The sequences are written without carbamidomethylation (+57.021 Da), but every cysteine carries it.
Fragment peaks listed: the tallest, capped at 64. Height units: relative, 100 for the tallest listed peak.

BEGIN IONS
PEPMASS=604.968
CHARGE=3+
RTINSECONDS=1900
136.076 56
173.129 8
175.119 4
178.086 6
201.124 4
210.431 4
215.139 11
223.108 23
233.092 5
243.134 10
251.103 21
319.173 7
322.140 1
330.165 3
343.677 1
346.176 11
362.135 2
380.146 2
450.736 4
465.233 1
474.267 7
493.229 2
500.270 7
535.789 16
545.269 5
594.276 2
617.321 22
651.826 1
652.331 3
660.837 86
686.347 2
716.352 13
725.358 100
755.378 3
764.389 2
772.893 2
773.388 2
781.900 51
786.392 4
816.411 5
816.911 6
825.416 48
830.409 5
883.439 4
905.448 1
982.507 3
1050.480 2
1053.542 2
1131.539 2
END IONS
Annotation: y(1) = 175.119, y(3) = 319.173, y(5) = 545.269, y(8)^2 = 450.736, y(9)^2 = 500.270, y(10)^2 = 535.789, y(11)^2 = 617.321, y(12)^2 = 660.837, y(13)^2 = 725.358, y(14)^2 = 781.900, y(15)^2 = 825.416, b(2) = 251.103, b(4) = 493.229, y(7)-NH3 = 755.378, y(8)-NH3 = 883.439, y(9)-NH3 = 982.507, y(10)-NH3 = 1053.542, y(12)-H2O^2 = 651.826, y(13)-H2O^2 = 716.352, y(14)-H2O^2 = 772.893, y(14)-NH3^2 = 773.388, y(15)-H2O^2 = 816.411, y(15)-NH3^2 = 816.911, b(2)-H2O = 233.092, b(3)-H2O = 346.176, a(2) = 223.108, a(4) = 465.233, SI-CO internal = 173.129, SI internal = 201.124, IE-CO internal = 215.139, IE internal = 243.134, SYA internal = 322.140, SIE internal = 330.165, ESY-H2O internal = 362.135, ESY internal = 380.146, immonium Y = 136.076
Match: YSIESYAVQARPEGSR (firm)
Modified residues: none
Formula: C78H121N23O27
Intensity explained: 93%
Backbone bonds with an ion: 11 of 15
Measured neutral mass: 1811.882 Da
Order not fixed by the main ion series: Q9-R11, P12-E13, G14-S15

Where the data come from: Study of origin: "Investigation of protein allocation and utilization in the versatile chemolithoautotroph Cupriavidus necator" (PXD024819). Biological source: Cupriavidus necator H16. Experimental condition: strain: H16 (DSM 428); genome: GCA_000009285.2; material: whole cells; setting: chemostat steady state; medium: minimal medium, ammonium limitation (fructose carbon source); dilution rate: 0.20 per hour. Cleaved with trypsin. Fragmentation: HCD; instrument: Q Exactive HF.